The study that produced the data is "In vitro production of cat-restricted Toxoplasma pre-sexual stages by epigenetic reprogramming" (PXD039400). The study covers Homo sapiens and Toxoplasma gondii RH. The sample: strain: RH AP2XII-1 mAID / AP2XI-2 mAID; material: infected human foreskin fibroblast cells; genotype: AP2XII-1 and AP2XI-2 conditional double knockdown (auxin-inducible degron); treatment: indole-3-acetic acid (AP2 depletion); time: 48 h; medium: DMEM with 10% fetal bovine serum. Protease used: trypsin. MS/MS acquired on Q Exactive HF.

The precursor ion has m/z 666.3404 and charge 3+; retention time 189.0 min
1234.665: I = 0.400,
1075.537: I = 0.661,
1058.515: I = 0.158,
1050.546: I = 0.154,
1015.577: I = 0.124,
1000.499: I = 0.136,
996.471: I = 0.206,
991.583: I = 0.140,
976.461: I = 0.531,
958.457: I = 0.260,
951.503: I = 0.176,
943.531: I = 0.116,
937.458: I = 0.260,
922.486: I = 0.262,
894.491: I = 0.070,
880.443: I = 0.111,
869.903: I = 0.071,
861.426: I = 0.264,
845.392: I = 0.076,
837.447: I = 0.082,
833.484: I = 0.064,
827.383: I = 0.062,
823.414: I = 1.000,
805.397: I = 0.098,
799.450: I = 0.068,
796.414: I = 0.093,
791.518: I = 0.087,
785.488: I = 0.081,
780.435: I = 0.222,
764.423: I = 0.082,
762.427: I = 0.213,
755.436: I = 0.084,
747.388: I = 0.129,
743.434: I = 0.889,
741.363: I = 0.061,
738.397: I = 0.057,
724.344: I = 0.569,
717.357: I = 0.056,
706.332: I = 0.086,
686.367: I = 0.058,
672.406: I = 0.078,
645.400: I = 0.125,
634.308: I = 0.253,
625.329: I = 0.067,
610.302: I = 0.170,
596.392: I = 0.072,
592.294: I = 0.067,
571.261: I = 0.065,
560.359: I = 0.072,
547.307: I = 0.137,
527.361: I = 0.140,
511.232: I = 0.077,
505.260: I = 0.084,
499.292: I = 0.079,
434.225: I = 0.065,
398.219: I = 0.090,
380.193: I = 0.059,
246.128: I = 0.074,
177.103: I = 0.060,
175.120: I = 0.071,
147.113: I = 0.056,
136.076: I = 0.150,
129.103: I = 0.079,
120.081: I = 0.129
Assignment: ELHMVNVVVDNLEEQTK
ID confidence: 0.99
PTMs: none | Elemental formula: C85H141N23O30S | Precursor error: +2.9 ppm | Explained intensity: 46% | Bonds covered: 12 of 16 | Order not shown by the fragments: E1-H3, E14-T16
Peak labels: b7 (823.414), y9 (1075.537), b6 (724.344), y8 (976.461), y7 (861.426), b8 (922.486), y8-H2O (958.457), y5 (634.308), b5 (610.302), y9-NH3 (1058.515), y6 (747.388), b7-H2O (805.397), b6-H2O (706.332), y4 (505.260), y1-H2O (129.103), b4 (511.232), a8 (894.491), b5-H2O (592.294), b3 (380.193), y1 (147.113)